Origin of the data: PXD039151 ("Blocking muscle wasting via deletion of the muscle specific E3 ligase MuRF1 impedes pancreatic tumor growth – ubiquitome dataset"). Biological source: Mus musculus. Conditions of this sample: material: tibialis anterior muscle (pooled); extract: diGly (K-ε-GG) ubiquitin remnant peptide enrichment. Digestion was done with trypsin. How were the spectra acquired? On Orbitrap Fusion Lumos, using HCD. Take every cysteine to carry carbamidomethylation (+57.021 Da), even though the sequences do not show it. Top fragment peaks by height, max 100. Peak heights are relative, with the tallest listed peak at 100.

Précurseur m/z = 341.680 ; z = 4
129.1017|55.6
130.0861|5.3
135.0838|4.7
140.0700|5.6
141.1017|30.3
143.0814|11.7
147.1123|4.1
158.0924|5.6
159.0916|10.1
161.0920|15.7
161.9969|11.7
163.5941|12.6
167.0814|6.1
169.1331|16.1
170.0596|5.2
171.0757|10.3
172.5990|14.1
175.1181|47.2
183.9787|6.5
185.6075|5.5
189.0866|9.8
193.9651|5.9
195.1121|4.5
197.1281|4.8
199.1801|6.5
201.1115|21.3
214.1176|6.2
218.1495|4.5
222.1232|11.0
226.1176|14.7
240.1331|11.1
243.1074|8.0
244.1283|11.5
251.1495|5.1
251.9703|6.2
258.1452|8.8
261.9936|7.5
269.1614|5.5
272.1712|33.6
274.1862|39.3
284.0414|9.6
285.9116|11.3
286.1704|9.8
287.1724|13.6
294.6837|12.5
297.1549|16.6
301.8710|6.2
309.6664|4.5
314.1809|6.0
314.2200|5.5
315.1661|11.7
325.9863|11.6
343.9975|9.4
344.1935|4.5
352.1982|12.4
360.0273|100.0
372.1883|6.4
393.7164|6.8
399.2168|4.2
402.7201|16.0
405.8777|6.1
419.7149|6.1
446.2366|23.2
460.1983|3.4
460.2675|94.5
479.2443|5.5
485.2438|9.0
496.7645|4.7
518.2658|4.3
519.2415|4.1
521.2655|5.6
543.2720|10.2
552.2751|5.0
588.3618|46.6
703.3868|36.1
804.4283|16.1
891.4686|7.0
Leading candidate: K[GG]ETSTDKWVR
Match confidence: very high
Could also be: none in contention
Modifications: a diglycine remnant of ubiquitin on K1
Molecular formula: C58H94N18O20
Monoisotopic mass: 1362.6892 Da
Matched intensity: 39%
Backbone bonds with an ion: 8 of 9
From protein: Titin (Ttn, A2ASS6)
Species: Mus musculus
Observed mass: 1362.691 Da
Residues whose order the peaks leave open: K1-E2
Peaks accounted for: 158.0924 = y1-NH3, 159.0916 = W immonium, 175.1181 = y1, 222.1232 = y3-NH3++, 274.1862 = y2, 286.1704 = y4-NH3++, 294.6837 = y4++, 344.1935 = a2, 352.1982 = y5++, 372.1883 = b2, 393.7164 = y6-H2O++, 402.7201 = y6++, 446.2366 = y7++, 460.2675 = y3, 496.7645 = y8++, 552.2751 = y9-H2O++, 588.3618 = y4, 703.3868 = y5, 804.4283 = y6, 891.4686 = y7